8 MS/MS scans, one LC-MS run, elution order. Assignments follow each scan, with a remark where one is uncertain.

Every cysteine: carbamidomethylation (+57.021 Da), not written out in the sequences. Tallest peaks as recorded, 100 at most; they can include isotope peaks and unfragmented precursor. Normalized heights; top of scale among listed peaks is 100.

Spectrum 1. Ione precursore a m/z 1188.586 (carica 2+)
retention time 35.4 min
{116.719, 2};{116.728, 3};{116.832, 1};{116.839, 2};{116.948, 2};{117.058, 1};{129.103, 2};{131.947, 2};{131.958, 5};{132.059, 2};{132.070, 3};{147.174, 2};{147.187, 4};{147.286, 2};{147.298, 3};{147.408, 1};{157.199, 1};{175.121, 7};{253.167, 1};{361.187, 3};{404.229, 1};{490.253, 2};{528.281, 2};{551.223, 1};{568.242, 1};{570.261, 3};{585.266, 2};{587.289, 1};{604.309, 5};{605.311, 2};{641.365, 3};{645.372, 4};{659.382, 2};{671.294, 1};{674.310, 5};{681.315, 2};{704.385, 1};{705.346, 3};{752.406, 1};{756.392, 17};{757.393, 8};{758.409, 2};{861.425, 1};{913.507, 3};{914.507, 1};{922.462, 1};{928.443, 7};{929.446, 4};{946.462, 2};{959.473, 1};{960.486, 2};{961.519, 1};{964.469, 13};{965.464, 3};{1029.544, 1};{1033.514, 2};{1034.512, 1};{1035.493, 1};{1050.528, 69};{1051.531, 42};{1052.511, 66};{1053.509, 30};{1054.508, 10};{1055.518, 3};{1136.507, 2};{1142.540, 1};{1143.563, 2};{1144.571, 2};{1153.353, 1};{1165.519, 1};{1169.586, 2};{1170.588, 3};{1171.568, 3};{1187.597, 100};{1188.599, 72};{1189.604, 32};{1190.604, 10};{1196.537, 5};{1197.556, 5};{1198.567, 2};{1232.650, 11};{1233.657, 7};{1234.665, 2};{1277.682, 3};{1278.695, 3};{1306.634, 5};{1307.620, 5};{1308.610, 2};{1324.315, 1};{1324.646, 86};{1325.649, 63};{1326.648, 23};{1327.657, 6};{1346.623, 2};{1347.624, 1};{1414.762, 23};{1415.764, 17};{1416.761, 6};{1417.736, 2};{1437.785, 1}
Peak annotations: none made
Possible identities: no peptide assigned
Measured neutral mass: 2375.157 Da

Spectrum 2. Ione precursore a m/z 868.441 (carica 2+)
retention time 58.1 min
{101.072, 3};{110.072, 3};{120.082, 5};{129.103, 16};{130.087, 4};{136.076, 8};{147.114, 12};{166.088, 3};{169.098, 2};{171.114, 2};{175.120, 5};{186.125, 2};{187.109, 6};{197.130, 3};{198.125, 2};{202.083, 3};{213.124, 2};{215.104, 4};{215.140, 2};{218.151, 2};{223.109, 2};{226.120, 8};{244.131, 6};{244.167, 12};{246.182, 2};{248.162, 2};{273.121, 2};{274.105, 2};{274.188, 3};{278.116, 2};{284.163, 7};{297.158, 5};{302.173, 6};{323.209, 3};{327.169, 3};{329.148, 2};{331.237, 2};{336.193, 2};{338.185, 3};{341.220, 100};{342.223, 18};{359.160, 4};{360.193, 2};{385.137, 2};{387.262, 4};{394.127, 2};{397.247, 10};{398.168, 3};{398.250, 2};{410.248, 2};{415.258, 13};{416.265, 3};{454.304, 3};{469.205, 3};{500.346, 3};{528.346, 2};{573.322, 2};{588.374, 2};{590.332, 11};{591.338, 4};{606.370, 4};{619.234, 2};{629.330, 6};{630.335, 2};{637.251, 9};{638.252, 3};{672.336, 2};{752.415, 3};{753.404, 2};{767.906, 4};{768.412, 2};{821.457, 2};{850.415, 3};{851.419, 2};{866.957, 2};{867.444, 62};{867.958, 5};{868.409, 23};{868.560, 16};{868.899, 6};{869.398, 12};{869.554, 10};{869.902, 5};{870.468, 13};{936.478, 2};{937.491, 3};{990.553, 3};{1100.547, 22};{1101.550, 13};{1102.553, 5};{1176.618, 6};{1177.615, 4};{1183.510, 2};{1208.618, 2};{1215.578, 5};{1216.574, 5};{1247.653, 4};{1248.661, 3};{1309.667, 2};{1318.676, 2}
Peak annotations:
y1-H2O 129.10
y1 147.11
a2 187.11
y12 1176.62
y13 1247.65
y1-NH3 130.09
b2 215.10
y12 isotope 1177.62
y10 990.55
b4-H2O 398.17
y13 isotope 1248.66
b5-H2O 469.21
y2 218.15
y3 331.24
b3 329.15
y6 588.37
Possible identities:
1) DVNSAAGETTAETGVIAK picked at isotope +2	0.90
Molecular formula: C71H120N20O30
Bonds covered: 9 of 17
Measured neutral mass: 1734.867 Da (M+2 peak)

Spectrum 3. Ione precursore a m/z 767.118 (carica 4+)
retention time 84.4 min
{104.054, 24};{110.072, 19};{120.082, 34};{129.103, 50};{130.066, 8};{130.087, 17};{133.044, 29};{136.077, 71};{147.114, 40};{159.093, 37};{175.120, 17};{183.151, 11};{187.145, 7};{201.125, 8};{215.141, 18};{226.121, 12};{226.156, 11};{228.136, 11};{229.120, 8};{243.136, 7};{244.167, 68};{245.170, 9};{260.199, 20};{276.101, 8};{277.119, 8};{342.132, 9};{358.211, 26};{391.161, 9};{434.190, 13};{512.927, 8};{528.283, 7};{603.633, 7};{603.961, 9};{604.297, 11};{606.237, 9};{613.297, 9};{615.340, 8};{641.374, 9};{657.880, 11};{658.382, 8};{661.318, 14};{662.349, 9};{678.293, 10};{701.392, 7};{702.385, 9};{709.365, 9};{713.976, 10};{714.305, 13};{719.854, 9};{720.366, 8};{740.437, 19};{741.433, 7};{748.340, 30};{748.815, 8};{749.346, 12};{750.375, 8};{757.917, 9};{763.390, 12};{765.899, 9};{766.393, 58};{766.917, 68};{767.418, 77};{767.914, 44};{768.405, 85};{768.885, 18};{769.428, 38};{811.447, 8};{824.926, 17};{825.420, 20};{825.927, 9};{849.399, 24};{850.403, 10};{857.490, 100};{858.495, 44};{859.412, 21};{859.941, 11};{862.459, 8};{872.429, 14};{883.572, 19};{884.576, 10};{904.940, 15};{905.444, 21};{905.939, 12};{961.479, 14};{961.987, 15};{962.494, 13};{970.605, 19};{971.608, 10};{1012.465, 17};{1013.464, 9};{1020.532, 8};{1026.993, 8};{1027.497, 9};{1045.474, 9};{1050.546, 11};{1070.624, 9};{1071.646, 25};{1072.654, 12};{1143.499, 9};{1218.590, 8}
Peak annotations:
immonium Y 136.08
y2 244.17
y1-H2O 129.10
y1 147.11
y8 748.34
immonium C(cam) 133.04
immonium M 104.05
y9 849.40
b15(2+) isotope 905.44
immonium H 110.07
y10 1012.47
y1-NH3 130.09
b14(2+) 824.93
b15(2+) 904.94
b16(2+) isotope 961.99
y7 661.32
b16(2+) 961.48
b7 872.43
b16(2+) 2nd isotope 962.49
b2-H2O 226.12
b15(2+) 2nd isotope 905.94
y8 isotope 749.35
y2-H2O 226.16
y9 isotope 850.40
b6 709.37
b12(2+) 719.85
y10 isotope 1013.46
internal-PED 342.13
b11(2+) 662.35
y2 isotope 245.17
b17(2+) isotope 1027.50
y11 1143.50
b17(2+) 1026.99
b15(3+) 603.63
Possible identities:
1) DKQSLHYPKPEDPICIMYTSGSTGDPK picked at isotope +1	0.99
Molecular formula: C133H206N34O45S2
Bonds covered: 13 of 26
Measured neutral mass: 3064.443 Da (M+1 peak)

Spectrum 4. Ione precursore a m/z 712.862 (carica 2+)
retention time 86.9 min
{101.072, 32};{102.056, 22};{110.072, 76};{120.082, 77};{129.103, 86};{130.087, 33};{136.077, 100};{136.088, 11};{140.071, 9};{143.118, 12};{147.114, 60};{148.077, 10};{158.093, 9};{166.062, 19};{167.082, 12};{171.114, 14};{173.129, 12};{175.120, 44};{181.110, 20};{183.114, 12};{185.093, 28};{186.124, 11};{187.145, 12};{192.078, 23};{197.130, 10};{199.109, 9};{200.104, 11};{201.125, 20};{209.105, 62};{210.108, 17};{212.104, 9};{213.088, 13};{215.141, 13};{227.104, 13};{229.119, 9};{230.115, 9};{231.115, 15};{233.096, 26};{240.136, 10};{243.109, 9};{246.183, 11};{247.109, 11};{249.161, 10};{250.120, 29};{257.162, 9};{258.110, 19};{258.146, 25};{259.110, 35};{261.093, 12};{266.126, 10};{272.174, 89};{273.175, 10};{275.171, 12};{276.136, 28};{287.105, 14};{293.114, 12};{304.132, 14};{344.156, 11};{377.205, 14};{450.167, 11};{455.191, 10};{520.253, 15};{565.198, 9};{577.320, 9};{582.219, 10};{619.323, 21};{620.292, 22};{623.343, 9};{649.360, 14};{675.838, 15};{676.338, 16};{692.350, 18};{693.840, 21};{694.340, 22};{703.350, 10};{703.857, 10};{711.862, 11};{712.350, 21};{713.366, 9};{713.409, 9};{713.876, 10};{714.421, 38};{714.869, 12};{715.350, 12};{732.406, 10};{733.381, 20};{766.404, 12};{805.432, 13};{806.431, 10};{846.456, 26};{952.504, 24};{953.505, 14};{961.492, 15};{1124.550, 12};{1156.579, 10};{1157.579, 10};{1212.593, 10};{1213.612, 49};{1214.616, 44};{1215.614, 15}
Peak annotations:
y1-H2O 129.10
immonium F 120.08
y1 147.11
y1-NH3 130.09
a1 101.07
y2-H2O 258.15
y8 952.50
immonium E 102.06
y6 692.35
y8 isotope 953.51
y3 377.21
y7 805.43
b2-NH3 213.09
b6-NH3 715.35
b3 344.16
b4-NH3 455.19
precursor-H2O(2+) isotope 703.86
y7 isotope 806.43
precursor-H2O(2+) 703.35
b2 230.12
y5 577.32
b2-H2O 212.10
Possible identities:
1) QTNQFLDSLTEK picked at isotope +1	0.99
Molecular formula: C61H98N16O23
Bonds covered: 8 of 11
Measured neutral mass: 1423.709 Da (M+1 peak)

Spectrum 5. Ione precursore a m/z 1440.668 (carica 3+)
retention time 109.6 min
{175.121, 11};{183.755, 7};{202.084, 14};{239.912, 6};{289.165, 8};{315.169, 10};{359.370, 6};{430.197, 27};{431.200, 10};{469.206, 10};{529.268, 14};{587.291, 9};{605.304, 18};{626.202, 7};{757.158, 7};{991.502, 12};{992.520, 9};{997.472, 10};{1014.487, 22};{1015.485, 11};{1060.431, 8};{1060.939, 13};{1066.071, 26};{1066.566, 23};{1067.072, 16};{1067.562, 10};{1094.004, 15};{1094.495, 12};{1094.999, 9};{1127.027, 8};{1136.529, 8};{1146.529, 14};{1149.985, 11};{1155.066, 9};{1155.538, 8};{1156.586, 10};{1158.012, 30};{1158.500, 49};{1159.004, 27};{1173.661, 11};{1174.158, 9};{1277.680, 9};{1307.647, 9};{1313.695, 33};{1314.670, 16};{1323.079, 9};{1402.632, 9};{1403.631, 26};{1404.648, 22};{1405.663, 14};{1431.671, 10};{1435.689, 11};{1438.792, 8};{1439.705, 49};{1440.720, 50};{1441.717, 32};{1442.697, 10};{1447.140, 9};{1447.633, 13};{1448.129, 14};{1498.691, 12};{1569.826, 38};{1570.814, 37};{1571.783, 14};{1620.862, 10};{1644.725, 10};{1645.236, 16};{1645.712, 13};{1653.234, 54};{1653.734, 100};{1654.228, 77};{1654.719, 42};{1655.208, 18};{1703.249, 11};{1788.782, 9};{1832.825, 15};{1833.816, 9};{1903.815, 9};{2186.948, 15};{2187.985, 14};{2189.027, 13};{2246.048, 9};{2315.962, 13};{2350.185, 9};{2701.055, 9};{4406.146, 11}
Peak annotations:
y30(2+) isotope 1653.73
y30(2+) 2nd isotope 1654.23
y30(2+) 1653.23
y30(2+) 3rd isotope 1654.72
y21(2+) 1158.01
b4 430.20
y25(2+) 1403.63
b10 1014.49
y6 605.30
y30-NH3(2+) isotope 1645.24
y26(2+) 2nd isotope 1448.13
b5 529.27
b2 202.08
y11 1146.53
y26(2+) isotope 1447.63
y1 175.12
b10 isotope 1015.49
y30-NH3(2+) 1644.73
b4 isotope 431.20
b10-NH3 997.47
b3 315.17
y6-H2O 587.29
y26(2+) 1447.14
b13-H2O 1307.65
y3 289.17
Possible identities:
1) NSLDVQSGNVPTLTSYTNLPVSECAICHDNNNQASQTGGR picked at isotope +1	0.85
2) none of these	0.15
Molecular formula: C175H280N56O68S2
Bonds covered: 12 of 39
Measured neutral mass: 4318.982 Da (M+1 peak)

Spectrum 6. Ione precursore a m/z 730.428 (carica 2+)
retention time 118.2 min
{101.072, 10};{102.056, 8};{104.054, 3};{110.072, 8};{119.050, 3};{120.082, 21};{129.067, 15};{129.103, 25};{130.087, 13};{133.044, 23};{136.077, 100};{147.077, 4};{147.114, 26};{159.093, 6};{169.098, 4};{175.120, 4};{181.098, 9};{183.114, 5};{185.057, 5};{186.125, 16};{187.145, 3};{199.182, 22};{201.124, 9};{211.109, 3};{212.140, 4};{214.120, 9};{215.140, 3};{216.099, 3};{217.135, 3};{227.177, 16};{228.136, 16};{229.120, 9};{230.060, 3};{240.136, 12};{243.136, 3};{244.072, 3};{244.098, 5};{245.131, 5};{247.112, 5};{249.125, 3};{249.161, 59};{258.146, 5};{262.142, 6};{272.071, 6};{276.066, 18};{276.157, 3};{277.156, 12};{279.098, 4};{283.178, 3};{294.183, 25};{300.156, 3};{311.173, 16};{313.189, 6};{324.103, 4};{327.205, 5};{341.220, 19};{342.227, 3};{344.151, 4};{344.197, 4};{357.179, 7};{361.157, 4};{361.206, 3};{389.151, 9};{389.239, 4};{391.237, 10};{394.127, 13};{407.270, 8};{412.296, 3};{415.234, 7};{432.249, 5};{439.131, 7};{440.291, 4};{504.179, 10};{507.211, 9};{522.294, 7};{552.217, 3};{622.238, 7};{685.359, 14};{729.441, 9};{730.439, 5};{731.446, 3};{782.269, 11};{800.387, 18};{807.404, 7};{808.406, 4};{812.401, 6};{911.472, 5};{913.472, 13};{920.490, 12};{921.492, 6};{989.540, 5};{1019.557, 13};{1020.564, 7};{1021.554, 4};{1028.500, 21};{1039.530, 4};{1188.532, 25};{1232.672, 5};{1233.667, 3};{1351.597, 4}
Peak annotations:
y1 147.11
y1-H2O 129.10
a2 199.18
immonium F 120.08
b3 341.22
b2 227.18
y9 1019.56
y1-NH3 130.09
y8 920.49
y9 isotope 1020.56
y7 807.40
y2 262.14
y8 isotope 921.49
y11 1232.67
y4 432.25
b4 440.29
y7 isotope 808.41
a4 412.30
y11 isotope 1233.67
b3 isotope 342.23
Possible identities:
1) LLNVVLNNFAVDK picked at isotope +1	0.99
Molecular formula: C67H111N17O19
Bonds covered: 8 of 12
Measured neutral mass: 1458.841 Da (M+1 peak)

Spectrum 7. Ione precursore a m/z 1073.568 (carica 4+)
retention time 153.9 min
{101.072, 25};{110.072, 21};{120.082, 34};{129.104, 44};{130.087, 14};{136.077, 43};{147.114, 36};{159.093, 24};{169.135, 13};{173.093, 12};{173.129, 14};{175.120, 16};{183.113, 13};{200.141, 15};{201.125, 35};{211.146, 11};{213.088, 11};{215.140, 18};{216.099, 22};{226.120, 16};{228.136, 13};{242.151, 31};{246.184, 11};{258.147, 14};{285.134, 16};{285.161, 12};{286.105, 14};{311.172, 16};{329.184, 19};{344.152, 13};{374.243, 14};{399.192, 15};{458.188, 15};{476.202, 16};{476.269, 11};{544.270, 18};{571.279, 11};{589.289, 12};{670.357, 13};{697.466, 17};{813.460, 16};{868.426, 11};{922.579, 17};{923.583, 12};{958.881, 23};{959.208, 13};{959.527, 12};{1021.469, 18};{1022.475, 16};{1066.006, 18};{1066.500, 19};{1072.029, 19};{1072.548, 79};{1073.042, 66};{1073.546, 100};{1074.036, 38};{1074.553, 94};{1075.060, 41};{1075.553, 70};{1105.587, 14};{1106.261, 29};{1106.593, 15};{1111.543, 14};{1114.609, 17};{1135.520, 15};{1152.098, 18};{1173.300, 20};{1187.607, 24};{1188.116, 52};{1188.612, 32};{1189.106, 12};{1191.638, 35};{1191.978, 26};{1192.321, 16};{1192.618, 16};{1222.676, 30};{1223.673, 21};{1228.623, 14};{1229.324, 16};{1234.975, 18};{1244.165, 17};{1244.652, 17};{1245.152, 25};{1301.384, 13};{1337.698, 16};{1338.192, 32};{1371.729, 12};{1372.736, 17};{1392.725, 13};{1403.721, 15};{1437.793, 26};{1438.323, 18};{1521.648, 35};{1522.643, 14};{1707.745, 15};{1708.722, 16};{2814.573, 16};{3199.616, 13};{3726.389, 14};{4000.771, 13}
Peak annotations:
y1-H2O 129.10
immonium Y 136.08
y1 147.11
y33(3+) 1191.64
y27(2+) 1437.79
y33(3+) isotope 1191.98
immonium Q 101.07
y27(3+) 958.88
y13 1372.74
y33(3+) 2nd isotope 1192.32
b5 476.20
b5-H2O 458.19
y1-NH3 130.09
y3(2+) 173.13
y27(3+) isotope 959.21
b6 589.29
b2 173.09
b6-H2O 571.28
y2 246.18
Possible identities:
1) ATTDSIQGSIYYDPIERPGVSNLINIVSGISN[Deamidated]KPVDEVVK picked at isotope +2	0.30
2) ATTDSIQGSIYYDPIERPGVSN[Deamidated]LINIVSGISNKPVDEVVK picked at isotope +2	0.25
3) ATTDSIQGSIYYDPIERPGVSNLIN[Deamidated]IVSGISNKPVDEVVK picked at isotope +2	0.25
4) none of these	0.20
Measured neutral mass: 4290.243 Da (M+2 peak)

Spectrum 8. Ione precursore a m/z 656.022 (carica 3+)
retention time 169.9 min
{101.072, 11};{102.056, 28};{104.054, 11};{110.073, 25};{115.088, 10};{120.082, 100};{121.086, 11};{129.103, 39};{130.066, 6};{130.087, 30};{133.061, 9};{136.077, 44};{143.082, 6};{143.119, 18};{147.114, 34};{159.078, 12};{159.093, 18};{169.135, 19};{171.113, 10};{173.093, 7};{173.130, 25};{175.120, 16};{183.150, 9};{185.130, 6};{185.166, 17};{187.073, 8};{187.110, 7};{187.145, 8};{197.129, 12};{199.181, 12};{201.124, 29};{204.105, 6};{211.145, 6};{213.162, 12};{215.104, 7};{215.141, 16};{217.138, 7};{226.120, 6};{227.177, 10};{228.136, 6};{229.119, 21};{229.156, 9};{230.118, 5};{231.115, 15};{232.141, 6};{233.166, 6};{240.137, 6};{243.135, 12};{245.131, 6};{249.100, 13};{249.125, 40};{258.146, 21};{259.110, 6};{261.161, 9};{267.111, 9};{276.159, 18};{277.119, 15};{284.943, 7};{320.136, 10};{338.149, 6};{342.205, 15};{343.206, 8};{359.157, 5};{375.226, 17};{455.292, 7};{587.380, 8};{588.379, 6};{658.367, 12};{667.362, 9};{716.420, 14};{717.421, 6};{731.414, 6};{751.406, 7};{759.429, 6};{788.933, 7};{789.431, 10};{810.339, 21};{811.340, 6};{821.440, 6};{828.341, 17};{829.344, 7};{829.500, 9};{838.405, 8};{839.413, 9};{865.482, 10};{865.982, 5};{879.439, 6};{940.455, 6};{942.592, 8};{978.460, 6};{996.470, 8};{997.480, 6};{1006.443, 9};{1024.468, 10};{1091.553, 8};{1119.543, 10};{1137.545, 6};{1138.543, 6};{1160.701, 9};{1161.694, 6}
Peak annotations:
immonium F 120.08
a2 249.13
y1-H2O 129.10
y1 147.11
y1-NH3 130.09
a1 102.06
b7-H2O 810.34
y2-H2O 258.15
y2 276.16
b7 828.34
y3 375.23
b2 277.12
internal-LEV 342.21
y6 716.42
immonium F isotope 121.09
y14(2+) isotope 789.43
b9 1024.47
b10-H2O 1119.54
b9-H2O 1006.44
y7 829.50
y8 942.59
y5 587.38
internal-LEV isotope 343.21
a9 996.47
b7 isotope 829.34
y14(2+) 788.93
internal-VLLE 455.29
b7-H2O isotope 811.34
y6 isotope 717.42
b10 isotope 1138.54
y5 isotope 588.38
b10 1137.55
b2-H2O 259.11
y2-NH3(2+) 130.07
a9 isotope 997.48
y13(2+) 731.41
Possible identities:
1) EFLDATEPVLLEVIVEK, carrying a sodium ion in place of a proton (+21.982 Da) at an undetermined site	0.90
Measured neutral mass: 1965.044 Da

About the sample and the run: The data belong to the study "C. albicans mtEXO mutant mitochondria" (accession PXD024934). Species: Candida albicans. Recorded for this sample: material: isolated mitochondria; extract: FASP trypsin digest. Digestion of the proteins employed trypsin. Mass spectrometer LTQ Orbitrap Elite, fragmentation HCD.